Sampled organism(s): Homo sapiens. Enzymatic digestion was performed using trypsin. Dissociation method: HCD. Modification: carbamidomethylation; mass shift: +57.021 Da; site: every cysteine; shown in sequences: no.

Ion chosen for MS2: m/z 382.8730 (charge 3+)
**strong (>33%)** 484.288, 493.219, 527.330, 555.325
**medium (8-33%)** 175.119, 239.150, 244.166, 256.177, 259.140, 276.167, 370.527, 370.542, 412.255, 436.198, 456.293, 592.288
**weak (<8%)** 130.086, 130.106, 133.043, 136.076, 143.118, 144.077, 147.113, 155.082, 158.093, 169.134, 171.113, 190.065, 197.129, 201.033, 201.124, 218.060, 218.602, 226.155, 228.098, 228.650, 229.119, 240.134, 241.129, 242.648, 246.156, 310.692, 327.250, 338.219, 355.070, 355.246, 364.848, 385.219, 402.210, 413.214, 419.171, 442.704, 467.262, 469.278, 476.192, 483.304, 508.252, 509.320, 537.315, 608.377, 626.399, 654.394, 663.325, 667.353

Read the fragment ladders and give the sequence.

Precursor m/z = 382.8730, charge = 3+, neutral mass = 1145.597 Da.

y fragments, read from the C-terminus, starting with one water and one proton (19.018):
y1 175.119: +156.101 = R
y2 276.167: +101.048 = T
y3 436.198: +160.031 = C(+57.02)
y4 493.219: +57.021 = G
y5 592.288: +99.069 = V
y6 663.325: +71.037 = A
The whole peptide (MH+) lies 483.28 above the last y ion, matching a gap, not read here

With a proton (1.007) as the starting point, the b ladder from the N-terminus reads:
b2 256.177: +255.170 = a gap consistent with R + V
b3 355.246: +99.069 = V
b4 484.288: +129.042 = E
b5 555.325: +71.037 = A
b6 654.394: +99.069 = V

Together the steps give [255.170 Da]VEAVGCTR, with each open stretch written as its mass.

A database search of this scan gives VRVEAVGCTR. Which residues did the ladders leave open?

255.170 Da is VR, whose residues add up to 255.170.
Whole peptide: calculated 1145.598 Da, measured 1145.597.

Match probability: 99%
Ions assigned:
133.04 → Imm-C(cam)
143.12 → AV-CO internal
158.09 → y1-NH3+
171.11 → AV internal
175.12 → y1+
190.07 → GC-CO internal
201.12 → VE-CO internal
218.06 → GC internal
218.60 → y3++
229.12 → VE internal
239.15 → b2-NH3+
242.65 → b4++
256.18 → b2+
259.14 → y2-NH3+
276.17 → y2+
327.25 → a3+
338.22 → b3-NH3+
355.25 → b3+
385.22 → RVE internal
419.17 → y3-NH3+
436.20 → y3+
456.29 → a4+
467.26 → b4-NH3+
476.19 → y4-NH3+
484.29 → b4+
493.22 → y4+
527.33 → a5+
537.32 → b5-H2O+
555.33 → b5+
592.29 → y5+
626.40 → a6+
654.39 → b6+
663.33 → y6+